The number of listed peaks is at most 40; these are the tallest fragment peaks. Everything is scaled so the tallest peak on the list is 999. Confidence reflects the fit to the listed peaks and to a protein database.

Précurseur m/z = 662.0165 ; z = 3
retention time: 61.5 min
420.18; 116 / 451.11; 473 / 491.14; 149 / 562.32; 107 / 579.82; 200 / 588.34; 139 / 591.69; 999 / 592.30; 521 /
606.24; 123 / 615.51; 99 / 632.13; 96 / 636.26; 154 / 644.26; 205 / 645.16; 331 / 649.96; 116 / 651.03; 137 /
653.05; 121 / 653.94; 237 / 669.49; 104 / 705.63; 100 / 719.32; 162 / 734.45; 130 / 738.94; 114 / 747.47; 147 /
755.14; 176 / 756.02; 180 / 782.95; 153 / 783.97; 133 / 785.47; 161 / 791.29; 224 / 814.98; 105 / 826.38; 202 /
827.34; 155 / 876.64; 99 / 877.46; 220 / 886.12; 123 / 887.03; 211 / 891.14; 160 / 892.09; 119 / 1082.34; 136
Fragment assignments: y4 420.18, y5 491.14, y9 891.14, y12++ 579.82, y13++ 615.51, y18++ 886.12, b7 755.14, b15++ 747.47, b16++ 782.95, b8 or b17++ 826.38
Top candidate: NVVEAEIAPGLGETLASGTR
Estimated confidence: 90%
PTMs: none; Molecular formula: C84H142N24O31; Calculated monoisotopic mass: 1983.0273 Da; Precursor error: +0.2 ppm; Share of listed intensity explained: 20%; Bond coverage: 6 of 19; Residues whose order the peaks leave open: N1-V2, V3-I7, P9-L11, G12-L15, S17-R20

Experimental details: For digestion, trypsin was used. Fragmentation used: CID. Fragment masses are of low resolution, good to about 0.5 m/z.